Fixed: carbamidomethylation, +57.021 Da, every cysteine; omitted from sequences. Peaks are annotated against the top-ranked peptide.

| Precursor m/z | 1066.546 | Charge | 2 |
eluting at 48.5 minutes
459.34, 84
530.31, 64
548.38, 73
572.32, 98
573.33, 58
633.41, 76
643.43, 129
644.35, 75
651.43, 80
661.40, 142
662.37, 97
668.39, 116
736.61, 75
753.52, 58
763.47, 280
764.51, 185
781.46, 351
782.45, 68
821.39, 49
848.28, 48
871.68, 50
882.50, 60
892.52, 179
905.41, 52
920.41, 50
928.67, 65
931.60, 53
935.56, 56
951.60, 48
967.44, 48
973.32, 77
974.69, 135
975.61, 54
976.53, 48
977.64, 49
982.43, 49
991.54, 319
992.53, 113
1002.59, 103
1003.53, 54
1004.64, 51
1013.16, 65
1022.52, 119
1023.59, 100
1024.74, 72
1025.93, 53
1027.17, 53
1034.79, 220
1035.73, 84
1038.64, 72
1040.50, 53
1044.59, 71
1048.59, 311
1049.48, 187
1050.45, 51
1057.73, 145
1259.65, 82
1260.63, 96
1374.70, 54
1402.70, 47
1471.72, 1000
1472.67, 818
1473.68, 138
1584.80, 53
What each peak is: 1471.72 -> y13 | 1472.67 -> y13 13C | 1034.79 -> y9 | 1057.73 -> precursor-H2O 2+ | 661.40 -> b6 | 643.43 -> b6-H2O | 1035.73 -> y9 13C | 1259.65 -> y11 | 633.41 -> a6 | 736.61 -> y13 2+ | 548.38 -> b5 | 928.67 -> y17 2+ | 530.31 -> b5-H2O | 1374.70 -> y12 | 1584.80 -> y14 | 905.41 -> y8
Best hit: LYIASLPDPQEATACLELK, 98%
Modifications: only the fixed ones
Elemental formula: C95H154N22O31S
Theoretical neutral mass: 2131.0871 Da
Bonds covered: 7 of 18
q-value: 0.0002
Order not fixed by the main ion series: L1-Y2, I3-S5, P9-Q10, A12-K19

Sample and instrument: Sample details: run type: standard; material: synthetic tryptic peptide pool. Fragment spectra were generated by CID and measured on Orbitrap Fusion ETD. Fragment tolerance: 0.5 m/z. The peptides are synthetic standards.